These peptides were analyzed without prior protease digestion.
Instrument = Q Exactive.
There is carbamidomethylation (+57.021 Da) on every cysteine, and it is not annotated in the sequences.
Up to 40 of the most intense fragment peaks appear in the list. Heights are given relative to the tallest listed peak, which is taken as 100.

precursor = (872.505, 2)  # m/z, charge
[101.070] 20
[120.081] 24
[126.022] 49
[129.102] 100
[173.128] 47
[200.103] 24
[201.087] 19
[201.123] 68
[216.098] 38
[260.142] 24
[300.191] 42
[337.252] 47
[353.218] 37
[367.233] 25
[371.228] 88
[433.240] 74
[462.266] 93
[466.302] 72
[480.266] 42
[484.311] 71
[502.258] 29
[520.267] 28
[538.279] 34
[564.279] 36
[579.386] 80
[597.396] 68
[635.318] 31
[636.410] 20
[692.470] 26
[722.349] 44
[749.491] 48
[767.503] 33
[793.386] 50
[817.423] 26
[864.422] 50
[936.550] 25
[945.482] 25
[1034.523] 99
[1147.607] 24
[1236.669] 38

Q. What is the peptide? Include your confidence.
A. TVVAILLGLAASAMKSQA
Confidence in the match: confident
Next best: none in contention

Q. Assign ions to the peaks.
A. y4 = 433.24; y5 = 564.28; y6 = 635.32; y7 = 722.35; y8 = 793.39; y9 = 864.42; y11 = 1034.52; y12 = 1147.61; b2 = 201.12; b3 = 300.19; b4 = 371.23; b5 = 484.31; b6 = 597.40; b8 = 767.50; y2-H2O = 200.10; y2-NH3 = 201.09; b4-H2O = 353.22; b5-H2O = 466.30; b6-H2O = 579.39; b7-H2O = 692.47; b8-H2O = 749.49; a2 = 173.13; int SQ = 216.10; int MK = 260.14; imm(Q) = 101.07

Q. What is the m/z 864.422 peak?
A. mz=864.422; ion=y9; description=the last 9 residues (AASAMKSQA), charge 1+